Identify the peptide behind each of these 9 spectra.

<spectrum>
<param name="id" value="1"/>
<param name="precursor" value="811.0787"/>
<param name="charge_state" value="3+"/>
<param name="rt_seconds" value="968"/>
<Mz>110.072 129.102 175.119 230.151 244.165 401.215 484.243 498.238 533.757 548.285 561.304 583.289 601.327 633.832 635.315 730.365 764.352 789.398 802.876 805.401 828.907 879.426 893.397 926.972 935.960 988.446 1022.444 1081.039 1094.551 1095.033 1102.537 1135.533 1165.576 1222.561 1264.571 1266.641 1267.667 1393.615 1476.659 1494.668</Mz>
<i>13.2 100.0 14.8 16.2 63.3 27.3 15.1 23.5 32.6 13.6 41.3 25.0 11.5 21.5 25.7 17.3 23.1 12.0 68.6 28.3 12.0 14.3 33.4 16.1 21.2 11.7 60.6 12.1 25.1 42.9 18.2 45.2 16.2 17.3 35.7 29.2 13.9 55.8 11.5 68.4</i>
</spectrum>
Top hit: KVNVQEC[+57.0215]HAVGPEAHTIPGYPK
Estimated confidence: 90%
Error: +1.2 ppm
Bonds covered: 8 of 21
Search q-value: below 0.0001
Peak identities:
129.102,y1-18
244.165,y2
561.304,y5
533.757,b9^2+
1266.641,y12
805.401,p-17^3+
1094.551,b20^2+
583.289,b10^2+
498.238,b8^2+
633.832,y12^2+
935.960,b17^2+
1102.537,y20^2+
1165.576,b10
926.972,b17-18^2+
879.426,b16^2+
548.285,y10-17^2+
110.072,immonium H
828.907,b15^2+

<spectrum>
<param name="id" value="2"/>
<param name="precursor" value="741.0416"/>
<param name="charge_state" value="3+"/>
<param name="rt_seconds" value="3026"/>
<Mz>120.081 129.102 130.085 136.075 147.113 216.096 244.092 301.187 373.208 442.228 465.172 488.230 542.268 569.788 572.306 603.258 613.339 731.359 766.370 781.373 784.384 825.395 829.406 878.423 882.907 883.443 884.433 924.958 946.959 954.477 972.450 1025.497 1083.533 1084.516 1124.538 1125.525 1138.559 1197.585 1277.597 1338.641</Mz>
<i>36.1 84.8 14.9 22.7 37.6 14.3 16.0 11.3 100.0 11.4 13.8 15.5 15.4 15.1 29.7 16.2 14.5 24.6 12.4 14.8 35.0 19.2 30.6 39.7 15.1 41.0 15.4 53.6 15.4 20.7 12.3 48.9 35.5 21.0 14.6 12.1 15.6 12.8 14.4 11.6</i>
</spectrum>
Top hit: AGSLKDPDVAELFFKDDPEK
Estimated confidence: 99%
Error: +3.6 ppm
Bonds covered: 15 of 19
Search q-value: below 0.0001
Peak identities:
373.208,y3
129.102,y1-18
924.958,b17^2+
1025.497,y8
883.443,b9
878.423,y7
147.113,y1
120.081,immonium F
1083.533,b11
784.384,b8
572.306,b6
731.359,y6
954.477,b10
825.395,y14^2+
603.258,y5
1138.559,y9
488.230,y4
542.268,b11^2+
946.959,y16^2+
569.788,y9^2+
882.907,y15^2+
130.085,y1-17
216.096,b3
766.370,b8-18
1338.641,y11
442.228,b9^2+

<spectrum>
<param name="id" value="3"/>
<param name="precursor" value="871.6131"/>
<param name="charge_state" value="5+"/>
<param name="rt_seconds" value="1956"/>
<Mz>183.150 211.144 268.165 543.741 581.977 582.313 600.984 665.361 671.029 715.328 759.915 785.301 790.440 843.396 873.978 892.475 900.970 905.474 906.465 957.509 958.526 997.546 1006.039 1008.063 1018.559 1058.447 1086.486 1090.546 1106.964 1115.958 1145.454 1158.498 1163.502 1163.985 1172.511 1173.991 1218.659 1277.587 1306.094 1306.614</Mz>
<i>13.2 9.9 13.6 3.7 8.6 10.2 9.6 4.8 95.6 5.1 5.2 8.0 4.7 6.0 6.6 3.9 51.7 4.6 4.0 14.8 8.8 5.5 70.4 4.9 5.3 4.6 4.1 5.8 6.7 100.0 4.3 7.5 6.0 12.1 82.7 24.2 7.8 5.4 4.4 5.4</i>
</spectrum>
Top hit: KGAAEEEQQDSGSEPRGDEDDIPLGPQSNVSLLDQHQHLK
Estimated confidence: 90%
Error: -2.1 ppm
Bonds covered: 14 of 39
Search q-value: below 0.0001
Peak identities:
1115.958,b21^2+
671.029,y18^3+
1172.511,b22^2+
1006.039,y18^2+
900.970,y16^2+
957.509,y17^2+
268.165,int. PLG
183.150,int. IP-28
1163.985,b22-17^2+
582.313,y15^3+ 13C
211.144,int. IP
600.984,y16^3+
581.977,y15^3+
1218.659,y10
1106.964,b21-18^2+
1163.502,b22-18^2+
843.396,b8
997.546,y18-17^2+
1277.587,b24^2+
1018.559,y8
759.915,y13^2+
715.328,b7
790.440,y6
905.474,y7
1058.447,b20^2+
1306.094,b25^2+
1086.486,b10
892.475,y16-17^2+
543.741,b10^2+

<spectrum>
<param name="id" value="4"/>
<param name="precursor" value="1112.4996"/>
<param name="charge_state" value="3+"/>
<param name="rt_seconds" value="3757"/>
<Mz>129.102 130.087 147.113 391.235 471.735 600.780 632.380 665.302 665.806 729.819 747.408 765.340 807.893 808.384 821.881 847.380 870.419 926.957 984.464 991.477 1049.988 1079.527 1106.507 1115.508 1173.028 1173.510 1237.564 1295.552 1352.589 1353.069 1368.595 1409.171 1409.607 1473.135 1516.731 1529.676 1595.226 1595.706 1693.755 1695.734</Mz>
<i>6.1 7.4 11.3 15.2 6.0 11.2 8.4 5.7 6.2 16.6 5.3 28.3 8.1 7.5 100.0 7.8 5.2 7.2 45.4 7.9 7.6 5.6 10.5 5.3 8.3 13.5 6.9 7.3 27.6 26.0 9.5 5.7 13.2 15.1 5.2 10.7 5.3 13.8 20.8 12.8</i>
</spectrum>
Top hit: RIEREEEEEEEALPLDMMDEDDLQLMK
Estimated confidence: 99%
Error: -3.6 ppm
Bonds covered: 16 of 26
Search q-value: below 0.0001
Peak identities:
821.881,b13^2+
984.464,b16^2+
765.340,b12^2+
1352.589,b22^2+
1693.755,y14
729.819,b11^2+
391.235,y3
1473.135,b24^2+
147.113,y1
600.780,b9^2+
1529.676,b12
1106.507,y9
1368.595,y11
632.380,y5
1173.028,b19^2+
991.477,y8
847.380,y14^2+
1049.988,b17^2+
130.087,y1-17
926.957,b15^2+
1237.564,y10
665.806,b10^2+ 13C
129.102,y1-18
471.735,b7^2+
665.302,b10^2+
747.408,y6
1595.226,b26^2+
1115.508,b18^2+
870.419,b14^2+

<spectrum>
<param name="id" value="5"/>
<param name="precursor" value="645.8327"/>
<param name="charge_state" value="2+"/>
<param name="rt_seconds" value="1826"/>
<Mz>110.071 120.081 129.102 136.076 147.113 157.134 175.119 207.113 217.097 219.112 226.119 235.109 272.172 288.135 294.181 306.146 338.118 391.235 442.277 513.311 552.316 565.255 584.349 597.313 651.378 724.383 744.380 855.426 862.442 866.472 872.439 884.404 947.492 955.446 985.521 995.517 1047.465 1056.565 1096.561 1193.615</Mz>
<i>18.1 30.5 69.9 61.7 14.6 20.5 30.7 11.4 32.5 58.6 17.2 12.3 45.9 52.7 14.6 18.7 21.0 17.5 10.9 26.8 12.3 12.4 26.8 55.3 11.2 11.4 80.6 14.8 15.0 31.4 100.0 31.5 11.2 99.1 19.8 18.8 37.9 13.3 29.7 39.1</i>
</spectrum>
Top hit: FSAIQC[+57.0215]AAAVPR
Estimated confidence: 99%
Error: -3.2 ppm
Bonds covered: 9 of 11
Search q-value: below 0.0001
Peak identities:
872.439,y8
744.380,y7
288.135,b3-18
272.172,y2
217.097,b2-18
175.119,y1
120.081,immonium F
584.349,y6
513.311,y5
985.521,y9
306.146,b3
1056.565,y10
235.109,b2
207.113,a2
442.277,y4

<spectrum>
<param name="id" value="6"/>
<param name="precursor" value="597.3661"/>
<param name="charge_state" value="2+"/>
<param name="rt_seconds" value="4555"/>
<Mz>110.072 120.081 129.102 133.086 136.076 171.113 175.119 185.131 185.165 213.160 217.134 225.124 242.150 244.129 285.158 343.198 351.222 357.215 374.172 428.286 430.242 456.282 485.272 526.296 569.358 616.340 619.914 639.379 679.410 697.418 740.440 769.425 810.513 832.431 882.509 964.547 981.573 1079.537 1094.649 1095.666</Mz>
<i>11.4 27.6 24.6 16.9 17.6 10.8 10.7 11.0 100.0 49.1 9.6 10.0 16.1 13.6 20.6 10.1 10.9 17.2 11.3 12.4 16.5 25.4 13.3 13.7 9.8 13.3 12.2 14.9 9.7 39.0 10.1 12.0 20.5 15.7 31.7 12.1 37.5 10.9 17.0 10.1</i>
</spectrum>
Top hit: VLSPPTPLTLR
Estimated confidence: 90%
Error: -0.3 ppm
Bonds covered: 3 of 10
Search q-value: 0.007
Peak identities:
185.165,a2
213.160,b2
981.573,y9
1094.649,y10
964.547,y9-17
175.119,y1

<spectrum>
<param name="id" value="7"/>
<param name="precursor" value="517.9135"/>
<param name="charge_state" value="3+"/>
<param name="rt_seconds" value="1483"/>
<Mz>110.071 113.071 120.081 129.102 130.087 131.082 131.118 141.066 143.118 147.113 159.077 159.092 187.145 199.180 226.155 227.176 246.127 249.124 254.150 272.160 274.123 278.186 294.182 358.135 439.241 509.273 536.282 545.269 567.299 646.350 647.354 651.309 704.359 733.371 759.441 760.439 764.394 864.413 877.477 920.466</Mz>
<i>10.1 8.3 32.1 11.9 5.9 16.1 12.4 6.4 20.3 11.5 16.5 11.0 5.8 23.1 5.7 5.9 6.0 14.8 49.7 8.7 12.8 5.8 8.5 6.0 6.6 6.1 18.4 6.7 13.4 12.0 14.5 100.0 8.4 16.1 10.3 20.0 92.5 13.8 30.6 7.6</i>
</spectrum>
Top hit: FEWAWQHPHASR
Estimated confidence: 90%
Error: +1.2 ppm
Bonds covered: 3 of 11
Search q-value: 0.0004
Peak identities:
120.081,immonium F
249.124,a2
567.299,y5
159.092,immonium W
110.071,immonium H
704.359,y6
545.269,y9^2+

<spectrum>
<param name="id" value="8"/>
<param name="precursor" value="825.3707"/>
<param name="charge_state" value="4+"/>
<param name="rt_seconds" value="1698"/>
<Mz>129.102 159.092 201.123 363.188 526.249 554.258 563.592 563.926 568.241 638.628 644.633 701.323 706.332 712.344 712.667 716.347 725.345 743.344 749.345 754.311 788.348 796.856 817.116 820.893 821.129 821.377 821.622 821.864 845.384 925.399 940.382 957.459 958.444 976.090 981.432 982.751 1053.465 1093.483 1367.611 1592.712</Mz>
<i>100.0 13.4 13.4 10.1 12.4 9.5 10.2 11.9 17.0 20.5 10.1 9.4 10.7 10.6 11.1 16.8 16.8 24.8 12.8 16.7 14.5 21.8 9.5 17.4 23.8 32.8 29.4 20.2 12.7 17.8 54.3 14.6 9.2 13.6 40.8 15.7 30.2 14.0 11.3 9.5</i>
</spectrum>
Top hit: EVKPASTRPC[+57.0215]ADHPC[+57.0215]PQWQLGEWSSC[+57.0215]SK
Estimated confidence: 90%
Error: -6.6 ppm
Bonds covered: 8 of 27
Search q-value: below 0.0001
Peak identities:
129.102,y1-18
940.382,y8
981.432,y25^3+
821.377,p-17^4+ 13C
1053.465,y9
821.622,p-17^4+ 13C2
821.129,p-17^4+
796.856,y13^2+
925.399,y15^2+
568.241,y5
716.347,b13-18^2+
725.345,b13^2+
754.311,y6
957.459,b17-18^2+
788.348,y13-17^2+
159.092,immonium W
201.123,a2
749.345,b19^3+
845.384,b15-17^2+
1367.611,y11
644.633,b17^3+
1592.712,y13

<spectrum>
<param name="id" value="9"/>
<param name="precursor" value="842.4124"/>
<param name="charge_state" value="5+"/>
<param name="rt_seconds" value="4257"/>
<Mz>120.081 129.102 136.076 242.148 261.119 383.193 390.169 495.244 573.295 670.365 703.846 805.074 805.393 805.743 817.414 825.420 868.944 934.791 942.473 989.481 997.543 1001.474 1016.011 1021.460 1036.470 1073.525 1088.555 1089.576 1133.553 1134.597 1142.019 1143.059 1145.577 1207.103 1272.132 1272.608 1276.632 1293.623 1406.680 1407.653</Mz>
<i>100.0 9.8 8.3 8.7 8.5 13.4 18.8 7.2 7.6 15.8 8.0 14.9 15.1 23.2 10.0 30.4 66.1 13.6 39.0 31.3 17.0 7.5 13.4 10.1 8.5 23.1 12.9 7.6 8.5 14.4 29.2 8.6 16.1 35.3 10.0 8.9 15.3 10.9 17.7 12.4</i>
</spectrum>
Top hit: RLQSGQFGDVGFNPYEPAVDFFSGDVMIHPVTNRPADK
Estimated confidence: 90%
Error: +0.8 ppm
Bonds covered: 13 of 37
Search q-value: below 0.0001
Peak identities:
120.081,immonium F
868.944,y16^2+
942.473,y17^2+
1207.103,y22^2+
989.481,b9
825.420,y15^2+
1073.525,y19^2+
390.169,int. PYE
1406.680,b13
997.543,y9
1145.577,b11
670.365,b6
805.074,y22^3+
1134.597,y10
934.791,y25^3+
1016.011,y18^2+
383.193,int. PAVD
1088.555,b10
129.102,y1-18
242.148,int. LQ
136.076,immonium Y
703.846,b13^2+
573.295,b11^2+
495.244,b9^2+

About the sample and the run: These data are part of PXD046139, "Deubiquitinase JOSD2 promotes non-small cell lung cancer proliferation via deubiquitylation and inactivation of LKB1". The sample was sourced from Homo sapiens. The study asks how the deubiquitinase JOSD2 promotes non-small cell lung cancer growth, and it identifies LKB1 as a substrate whose kinase activity JOSD2 suppresses. Conditions of this sample: material: cell lysate affinity pull-down. Proteins were subjected to digestion with trypsin. Measured on Q Exactive Plus (HCD).